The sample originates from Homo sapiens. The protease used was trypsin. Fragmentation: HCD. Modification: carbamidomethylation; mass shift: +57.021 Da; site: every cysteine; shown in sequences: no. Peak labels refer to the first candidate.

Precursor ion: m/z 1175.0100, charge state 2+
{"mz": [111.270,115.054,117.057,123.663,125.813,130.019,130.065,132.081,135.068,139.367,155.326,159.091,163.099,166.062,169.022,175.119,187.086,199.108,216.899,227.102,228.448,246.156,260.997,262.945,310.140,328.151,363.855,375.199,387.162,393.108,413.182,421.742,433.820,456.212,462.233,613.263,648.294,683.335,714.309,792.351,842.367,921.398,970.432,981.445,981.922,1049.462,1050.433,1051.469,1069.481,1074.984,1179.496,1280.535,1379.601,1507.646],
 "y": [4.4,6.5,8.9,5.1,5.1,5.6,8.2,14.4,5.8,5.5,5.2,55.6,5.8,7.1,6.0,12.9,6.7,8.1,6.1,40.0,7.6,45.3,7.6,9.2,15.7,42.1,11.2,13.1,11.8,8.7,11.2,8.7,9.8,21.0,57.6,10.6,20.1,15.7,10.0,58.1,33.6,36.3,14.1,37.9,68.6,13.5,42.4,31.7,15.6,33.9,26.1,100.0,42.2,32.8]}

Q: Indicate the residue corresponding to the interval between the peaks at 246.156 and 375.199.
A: Peak-to-peak difference 129.043; matches glutamate (E), residue mass 129.043.

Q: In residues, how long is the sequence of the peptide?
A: Peptide length = 22 residues.

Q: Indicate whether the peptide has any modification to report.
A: Yes, the peptide is modified: deamidation on Q18.

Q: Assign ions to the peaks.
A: 159.091 = immonium W, 175.119 = y1, 199.108 = PE-CO internal, 227.102 = PE internal, 246.156 = y2, 310.140 = PET-H2O internal, 328.151 = PET internal, 375.199 = y3, 387.162 = b3, 413.182 = EWP internal, 456.212 = PETQ internal, 462.233 = y4, 613.263 = b5, 648.294 = y6, 714.309 = b6, 792.351 = y8, 842.367 = b7, 921.398 = y9, 970.432 = b9, 981.922 = y19(2+), 1050.433 = y10, 1051.469 = b10-H2O, 1069.481 = b10, 1074.984 = y20(2+), 1179.496 = y11, 1280.535 = y12, 1379.601 = y13, 1507.646 = y15

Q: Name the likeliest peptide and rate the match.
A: {"AEWPETQGAVTEEEGSGQ(+0.98)SEAR": "very strong"}